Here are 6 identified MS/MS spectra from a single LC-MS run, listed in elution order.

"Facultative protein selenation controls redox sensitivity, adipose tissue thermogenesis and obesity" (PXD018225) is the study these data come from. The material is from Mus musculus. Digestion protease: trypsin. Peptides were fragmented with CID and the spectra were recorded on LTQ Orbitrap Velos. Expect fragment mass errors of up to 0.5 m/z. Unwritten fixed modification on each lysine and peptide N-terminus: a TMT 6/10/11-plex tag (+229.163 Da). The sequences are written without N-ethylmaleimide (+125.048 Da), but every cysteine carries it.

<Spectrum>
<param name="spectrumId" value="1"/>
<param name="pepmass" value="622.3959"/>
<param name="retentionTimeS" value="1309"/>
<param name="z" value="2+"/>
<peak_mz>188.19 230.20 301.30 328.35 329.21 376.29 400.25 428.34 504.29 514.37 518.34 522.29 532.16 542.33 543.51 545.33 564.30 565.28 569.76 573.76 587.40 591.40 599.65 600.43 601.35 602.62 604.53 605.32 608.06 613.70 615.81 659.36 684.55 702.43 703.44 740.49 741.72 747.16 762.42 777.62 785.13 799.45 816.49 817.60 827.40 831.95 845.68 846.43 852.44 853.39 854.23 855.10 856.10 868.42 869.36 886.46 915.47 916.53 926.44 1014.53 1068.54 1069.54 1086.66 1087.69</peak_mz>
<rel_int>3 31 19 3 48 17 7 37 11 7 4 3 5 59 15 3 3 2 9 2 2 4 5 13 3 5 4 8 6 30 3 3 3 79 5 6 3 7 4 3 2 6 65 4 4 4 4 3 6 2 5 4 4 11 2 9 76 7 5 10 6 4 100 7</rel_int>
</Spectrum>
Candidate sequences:
#1 VAAAPTQK (0.98)
Modifications: only the fixed ones
Calculated mass: 1242.7702 Da
Explained intensity: 50%
Peak identities: 376.29 -> y1, 504.29 -> y2, 605.32 -> y3, 702.43 -> y4, 915.47 -> y7, 329.21 -> b1, 400.25 -> b2, 542.33 -> b4, 740.49 -> b6, 868.42 -> b7, 587.40 -> y3-H2O, 827.40 -> y6-NH3, 301.30 -> a1, 514.37 -> a4, 613.70 -> p-H2O(2+), 543.51 -> b4 iso1, 703.44 -> y4 iso1, 869.36 -> b7 iso1, 916.53 -> y7 iso1

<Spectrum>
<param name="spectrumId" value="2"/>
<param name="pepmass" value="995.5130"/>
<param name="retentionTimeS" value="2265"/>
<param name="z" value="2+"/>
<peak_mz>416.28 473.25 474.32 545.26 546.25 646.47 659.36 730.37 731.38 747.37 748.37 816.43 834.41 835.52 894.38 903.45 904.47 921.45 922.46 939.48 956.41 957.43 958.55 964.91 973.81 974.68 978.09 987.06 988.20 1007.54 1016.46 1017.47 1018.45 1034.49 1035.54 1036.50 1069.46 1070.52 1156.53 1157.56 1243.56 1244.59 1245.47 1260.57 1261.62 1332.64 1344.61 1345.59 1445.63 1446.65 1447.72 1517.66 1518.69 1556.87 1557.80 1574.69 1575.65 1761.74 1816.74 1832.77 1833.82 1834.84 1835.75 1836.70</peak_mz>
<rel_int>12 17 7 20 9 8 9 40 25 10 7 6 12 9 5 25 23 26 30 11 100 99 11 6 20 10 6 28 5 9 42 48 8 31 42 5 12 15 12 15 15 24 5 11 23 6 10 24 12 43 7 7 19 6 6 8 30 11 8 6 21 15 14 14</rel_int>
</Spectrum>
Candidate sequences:
#1 WETTSSIPEAGEGQIR (0.99)
Modifications: only the fixed ones
Calculated mass: 1989.0006 Da
Explained intensity: 41%
Peak identities: 473.25 -> y4, 659.36 -> y6, 730.37 -> y7, 956.41 -> y9, 1069.46 -> y10, 1156.53 -> y11, 1243.56 -> y12, 1344.61 -> y13, 1445.63 -> y14, 545.26 -> b2, 646.47 -> b3, 747.37 -> b4, 834.41 -> b5, 921.45 -> b6, 1034.49 -> b7, 1260.57 -> b9, 1517.66 -> b12, 939.48 -> y9-NH3, 816.43 -> b5-H2O, 903.45 -> b6-H2O, 1016.46 -> b7-H2O, 416.28 -> y3 or b1, 474.32 -> y4 iso1, 546.25 -> b2 iso1, 731.38 -> y7 iso1

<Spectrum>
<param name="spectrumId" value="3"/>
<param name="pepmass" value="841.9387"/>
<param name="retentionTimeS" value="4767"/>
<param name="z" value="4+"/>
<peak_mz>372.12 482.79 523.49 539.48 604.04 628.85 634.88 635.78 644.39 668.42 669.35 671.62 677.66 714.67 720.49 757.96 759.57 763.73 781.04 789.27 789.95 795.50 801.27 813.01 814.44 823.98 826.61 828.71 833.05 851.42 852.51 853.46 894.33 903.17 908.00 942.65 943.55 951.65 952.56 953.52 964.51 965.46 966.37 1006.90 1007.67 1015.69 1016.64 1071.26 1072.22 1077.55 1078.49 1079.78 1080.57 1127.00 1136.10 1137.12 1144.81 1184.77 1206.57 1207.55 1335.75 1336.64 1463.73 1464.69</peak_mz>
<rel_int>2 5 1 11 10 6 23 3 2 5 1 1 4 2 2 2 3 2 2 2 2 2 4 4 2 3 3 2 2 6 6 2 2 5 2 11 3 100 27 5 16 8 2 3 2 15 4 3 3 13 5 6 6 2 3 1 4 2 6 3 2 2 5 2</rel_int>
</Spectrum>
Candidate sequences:
#1 YEDTLLLEEQPTGENEMVIMRPGNK (0.90)
Modifications: only the fixed ones
Calculated mass: 3363.7096 Da
Explained intensity: 63%
Peak identities: 644.39 -> y4, 759.57 -> y11(2+), 823.98 -> y12(2+), 903.17 -> y14(2+), 951.65 -> y15(2+), 634.88 -> y15(3+), 1015.69 -> y16(2+), 851.42 -> b5, 964.51 -> b6, 1077.55 -> b7, 539.48 -> b7(2+), 1206.57 -> b8, 604.04 -> b8(2+), 1335.75 -> b9, 1463.73 -> b10, 942.65 -> y15-H2O(2+) or y23-H2O(3+), 965.46 -> b6 iso1, 1078.49 -> b7 iso1, 1207.55 -> b8 iso1, 1336.64 -> b9 iso1, 1464.69 -> b10 iso1

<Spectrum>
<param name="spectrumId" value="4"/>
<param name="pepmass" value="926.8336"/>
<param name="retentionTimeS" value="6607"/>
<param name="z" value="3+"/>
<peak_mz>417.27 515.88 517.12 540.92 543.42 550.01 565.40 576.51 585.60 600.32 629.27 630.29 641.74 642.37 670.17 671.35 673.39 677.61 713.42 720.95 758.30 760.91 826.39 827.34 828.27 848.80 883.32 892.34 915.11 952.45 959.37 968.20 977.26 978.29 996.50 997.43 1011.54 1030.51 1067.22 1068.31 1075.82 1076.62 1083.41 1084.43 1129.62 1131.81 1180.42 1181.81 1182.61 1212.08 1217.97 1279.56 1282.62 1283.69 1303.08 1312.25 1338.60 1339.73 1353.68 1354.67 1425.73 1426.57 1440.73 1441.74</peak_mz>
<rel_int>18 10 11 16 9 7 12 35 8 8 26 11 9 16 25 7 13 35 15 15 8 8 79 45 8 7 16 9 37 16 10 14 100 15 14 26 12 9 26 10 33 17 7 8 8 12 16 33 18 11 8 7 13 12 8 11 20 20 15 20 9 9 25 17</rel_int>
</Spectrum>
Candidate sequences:
#1 AELPPPYTAIASPGTSGIPVINCR (0.90)
Modifications: only the fixed ones
Calculated mass: 2777.4625 Da
Explained intensity: 51%
Peak identities: 517.12 -> y3, 826.39 -> y6, 996.50 -> y8, 1083.41 -> y9, 1338.60 -> y12, 670.17 -> y12(2+), 1425.73 -> y13, 713.42 -> y13(2+), 543.42 -> b3, 997.43 -> b7, 550.01 -> b8(2+), 1282.62 -> b10, 1353.68 -> b11, 677.61 -> b11(2+), 1440.73 -> b12, 720.95 -> b12(2+), 848.80 -> b15(2+), 892.34 -> b16(2+), 977.26 -> b18(2+), 1131.81 -> b21(2+), 1303.08 -> b23(2+), 968.20 -> b18-H2O(2+), 827.34 -> y6 iso1, 1283.69 -> b10 iso1, 1339.73 -> y12 iso1, 1426.57 -> y13 iso1, 1441.74 -> b12 iso1

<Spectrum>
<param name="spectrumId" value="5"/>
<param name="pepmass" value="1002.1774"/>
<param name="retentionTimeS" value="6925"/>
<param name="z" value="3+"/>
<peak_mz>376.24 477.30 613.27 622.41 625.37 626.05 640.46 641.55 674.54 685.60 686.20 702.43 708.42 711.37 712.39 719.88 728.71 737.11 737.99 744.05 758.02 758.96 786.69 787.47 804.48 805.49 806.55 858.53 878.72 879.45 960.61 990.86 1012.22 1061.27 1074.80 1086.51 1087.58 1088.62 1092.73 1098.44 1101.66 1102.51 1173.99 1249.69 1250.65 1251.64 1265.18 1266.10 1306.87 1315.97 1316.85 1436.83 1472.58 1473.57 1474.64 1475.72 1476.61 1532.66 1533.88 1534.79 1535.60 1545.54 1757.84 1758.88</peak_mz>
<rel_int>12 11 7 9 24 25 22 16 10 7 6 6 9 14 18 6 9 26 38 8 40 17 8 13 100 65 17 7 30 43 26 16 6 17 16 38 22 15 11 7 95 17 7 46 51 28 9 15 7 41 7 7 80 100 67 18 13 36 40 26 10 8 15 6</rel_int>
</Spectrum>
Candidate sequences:
#1 FINSLPGQYPSVPSCAMSMYTK (0.90)
Modifications: only the fixed ones
Calculated mass: 3003.4950 Da
Explained intensity: 39%
Peak identities: 376.24 -> y1, 477.30 -> y2, 640.46 -> y3, 858.53 -> y5, 1472.58 -> y10, 737.11 -> y10(2+), 786.69 -> y11(2+), 878.72 -> y13(2+), 804.48 -> b5, 1086.51 -> b8, 1249.69 -> b9, 625.37 -> b9(2+), 1532.66 -> b12, 622.41 -> y3-H2O, 787.47 -> b5-NH3, 708.42 -> b11-H2O(2+), 758.02 -> b12-H2O(2+), 1173.99 -> b19-H2O(2+), 805.49 -> b5 iso1, 1087.58 -> b8 iso1

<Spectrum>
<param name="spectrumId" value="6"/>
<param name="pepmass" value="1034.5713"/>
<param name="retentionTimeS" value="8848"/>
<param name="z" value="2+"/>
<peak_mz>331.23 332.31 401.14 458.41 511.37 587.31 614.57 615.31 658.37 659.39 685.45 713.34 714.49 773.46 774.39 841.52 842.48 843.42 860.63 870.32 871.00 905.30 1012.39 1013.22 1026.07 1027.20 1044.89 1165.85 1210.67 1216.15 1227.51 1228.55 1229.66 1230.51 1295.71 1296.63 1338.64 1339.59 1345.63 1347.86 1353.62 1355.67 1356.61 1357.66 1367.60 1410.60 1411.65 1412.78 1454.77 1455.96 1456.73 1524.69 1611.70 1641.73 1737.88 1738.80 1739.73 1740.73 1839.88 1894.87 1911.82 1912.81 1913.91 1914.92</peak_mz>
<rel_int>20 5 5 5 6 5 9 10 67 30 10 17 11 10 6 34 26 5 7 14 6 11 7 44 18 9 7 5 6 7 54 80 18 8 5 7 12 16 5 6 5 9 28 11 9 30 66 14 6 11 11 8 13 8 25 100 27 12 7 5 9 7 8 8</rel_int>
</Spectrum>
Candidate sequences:
#1 TPWVQPLLMDLSPWR (0.99)
Modifications: only the fixed ones
Calculated mass: 2067.1178 Da
Explained intensity: 34%
Peak identities: 458.41 -> y3, 658.37 -> y5, 773.46 -> y6, 1227.51 -> y10, 614.57 -> y10(2+), 1355.67 -> y11, 1454.77 -> y12, 1737.88 -> y14, 331.23 -> b1, 713.34 -> b4, 841.52 -> b5, 1295.71 -> b9, 1410.60 -> b10, 1210.67 -> y10-NH3, 1338.64 -> y11-NH3, 860.63 -> y14-H2O(2+), 685.45 -> a4, 659.39 -> y5 iso1, 774.39 -> y6 iso1